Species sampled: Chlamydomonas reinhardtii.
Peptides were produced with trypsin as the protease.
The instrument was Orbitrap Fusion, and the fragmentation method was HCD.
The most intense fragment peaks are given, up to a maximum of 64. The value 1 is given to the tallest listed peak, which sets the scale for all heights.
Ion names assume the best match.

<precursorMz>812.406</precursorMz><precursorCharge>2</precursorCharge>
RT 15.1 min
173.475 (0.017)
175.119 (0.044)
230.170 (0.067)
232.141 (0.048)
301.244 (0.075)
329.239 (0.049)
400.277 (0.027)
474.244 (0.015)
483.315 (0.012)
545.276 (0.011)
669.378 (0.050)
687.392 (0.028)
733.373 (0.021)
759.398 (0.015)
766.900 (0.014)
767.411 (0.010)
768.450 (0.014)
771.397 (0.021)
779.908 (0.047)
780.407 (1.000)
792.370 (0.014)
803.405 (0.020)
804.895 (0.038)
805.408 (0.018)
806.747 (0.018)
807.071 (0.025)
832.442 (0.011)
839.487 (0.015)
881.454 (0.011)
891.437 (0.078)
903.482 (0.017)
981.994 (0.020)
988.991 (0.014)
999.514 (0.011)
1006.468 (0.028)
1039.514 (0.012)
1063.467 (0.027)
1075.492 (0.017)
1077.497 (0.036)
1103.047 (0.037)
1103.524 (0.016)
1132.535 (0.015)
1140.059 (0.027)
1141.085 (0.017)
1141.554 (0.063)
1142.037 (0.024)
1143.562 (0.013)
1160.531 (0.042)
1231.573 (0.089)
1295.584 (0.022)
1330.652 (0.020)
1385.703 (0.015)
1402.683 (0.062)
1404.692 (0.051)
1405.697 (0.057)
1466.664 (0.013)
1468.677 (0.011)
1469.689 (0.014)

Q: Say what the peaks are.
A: y1 at 175.12, intact tag at 230.17, a1 at 301.24, b1 at 329.24, b2 at 400.28, b3-64 at 483.32, b5-64 at 669.38, b5 at 733.37, b6-64 at 768.45, p-64^2 at 780.41, y7 at 792.37, p-18^2 at 803.41, b6 at 832.44, b7-64 at 839.49, y8 at 891.44, b7 at 903.48, b8-64 at 999.51, y9 at 1006.47, y10 at 1077.50, b9-18 at 1132.54, b10-64 at 1143.56, y11-64 at 1160.53, y12-64 at 1231.57, y12 at 1295.58, b12-64 at 1385.70

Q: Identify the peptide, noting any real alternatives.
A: (tmt)-VAM(ox)ADVAC(cam)SGLER
Confidence in the match: 99%

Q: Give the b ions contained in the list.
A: b1, b2, b5, b6 and b7.

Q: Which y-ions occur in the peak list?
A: y1, y7, y8, y9, y10 and y12.

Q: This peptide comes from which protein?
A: SRCR domain-containing protein (CHLRE_10g423850v5, A0A2K3D9D1), residues 205 to 217.